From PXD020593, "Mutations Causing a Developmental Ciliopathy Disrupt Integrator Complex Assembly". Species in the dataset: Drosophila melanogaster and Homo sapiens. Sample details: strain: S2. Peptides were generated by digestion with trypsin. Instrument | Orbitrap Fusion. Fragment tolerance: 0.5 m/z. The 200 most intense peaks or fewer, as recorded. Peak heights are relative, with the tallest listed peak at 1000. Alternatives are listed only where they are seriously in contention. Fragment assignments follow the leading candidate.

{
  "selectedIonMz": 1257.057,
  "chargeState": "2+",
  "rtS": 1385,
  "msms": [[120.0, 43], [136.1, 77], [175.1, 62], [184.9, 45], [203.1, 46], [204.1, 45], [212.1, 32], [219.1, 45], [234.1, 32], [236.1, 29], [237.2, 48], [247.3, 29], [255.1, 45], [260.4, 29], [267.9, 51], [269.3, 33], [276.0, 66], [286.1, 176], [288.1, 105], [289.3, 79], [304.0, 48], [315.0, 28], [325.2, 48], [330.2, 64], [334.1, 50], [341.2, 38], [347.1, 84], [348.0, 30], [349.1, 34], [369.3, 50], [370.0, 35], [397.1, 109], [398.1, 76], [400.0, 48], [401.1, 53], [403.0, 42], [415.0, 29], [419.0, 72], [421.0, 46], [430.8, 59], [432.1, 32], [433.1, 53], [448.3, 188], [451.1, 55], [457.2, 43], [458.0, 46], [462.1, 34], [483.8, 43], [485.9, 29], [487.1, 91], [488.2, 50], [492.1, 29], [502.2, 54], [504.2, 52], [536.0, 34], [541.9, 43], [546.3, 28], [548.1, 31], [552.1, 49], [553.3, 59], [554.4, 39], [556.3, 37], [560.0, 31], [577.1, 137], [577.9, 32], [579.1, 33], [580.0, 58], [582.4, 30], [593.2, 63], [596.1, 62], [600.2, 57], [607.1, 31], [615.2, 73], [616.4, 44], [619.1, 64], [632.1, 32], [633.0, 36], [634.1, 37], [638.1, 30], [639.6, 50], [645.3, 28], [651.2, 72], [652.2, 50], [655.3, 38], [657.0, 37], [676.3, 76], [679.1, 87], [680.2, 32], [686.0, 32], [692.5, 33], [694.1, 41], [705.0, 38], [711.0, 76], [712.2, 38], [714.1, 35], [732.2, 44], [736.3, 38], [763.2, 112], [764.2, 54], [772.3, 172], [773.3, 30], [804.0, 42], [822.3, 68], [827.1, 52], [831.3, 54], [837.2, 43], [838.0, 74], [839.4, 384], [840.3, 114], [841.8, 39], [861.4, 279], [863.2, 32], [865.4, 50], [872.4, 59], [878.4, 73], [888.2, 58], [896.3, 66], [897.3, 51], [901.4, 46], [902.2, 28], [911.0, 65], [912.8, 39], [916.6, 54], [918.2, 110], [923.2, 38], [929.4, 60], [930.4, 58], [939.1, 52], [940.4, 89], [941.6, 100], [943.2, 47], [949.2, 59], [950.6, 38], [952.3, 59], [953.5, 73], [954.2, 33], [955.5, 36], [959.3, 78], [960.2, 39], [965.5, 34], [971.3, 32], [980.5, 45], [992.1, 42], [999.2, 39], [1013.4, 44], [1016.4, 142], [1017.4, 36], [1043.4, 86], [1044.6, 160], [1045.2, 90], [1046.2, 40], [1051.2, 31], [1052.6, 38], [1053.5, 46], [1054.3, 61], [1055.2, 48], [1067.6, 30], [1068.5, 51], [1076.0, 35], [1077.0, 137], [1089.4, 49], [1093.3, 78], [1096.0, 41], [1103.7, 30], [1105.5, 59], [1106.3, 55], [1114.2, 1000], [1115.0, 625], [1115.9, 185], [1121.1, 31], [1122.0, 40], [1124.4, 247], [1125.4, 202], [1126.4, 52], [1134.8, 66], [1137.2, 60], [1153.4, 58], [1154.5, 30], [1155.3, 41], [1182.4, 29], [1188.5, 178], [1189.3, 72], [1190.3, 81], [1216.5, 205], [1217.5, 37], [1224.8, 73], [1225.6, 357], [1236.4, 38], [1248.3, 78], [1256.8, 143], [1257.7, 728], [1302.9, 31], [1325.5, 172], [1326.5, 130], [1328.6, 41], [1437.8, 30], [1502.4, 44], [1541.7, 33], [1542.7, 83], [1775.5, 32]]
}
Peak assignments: 175.1 is y1, 276.0 is y2, 347.1 is y3, 448.3 is y4, 577.1 is y5, 676.3 is y6, 839.4 is y7, 1068.5 is y9, 1325.5 is y11, 861.4 is y15^2+, 918.2 is y16^2+, 679.1 is b6, 929.4 is b8, 1016.4 is b9, 1188.5 is b11, 401.1 is b4-H2O, 1542.7 is b14-NH3, 219.1 is a2, 334.1 is a3, 136.1 is imm Y, 680.2 is b6 13C, 840.3 is y7 13C, 1017.4 is b9 13C, 1326.5 is y11 13C
Assignment: FVDGLM[Oxidation]IHSGDPC[Carbamidomethyl]NDYVETATR
Chance of being right: 0.99
Alternatives: n/a
Modified residues: oxidation on M6 and carbamidomethylation on C13; Calculated mass: 2512.0999 Da; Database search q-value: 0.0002; Residues whose order the peaks leave open: F1-M6, G10-D11, P12-C13, N14-D15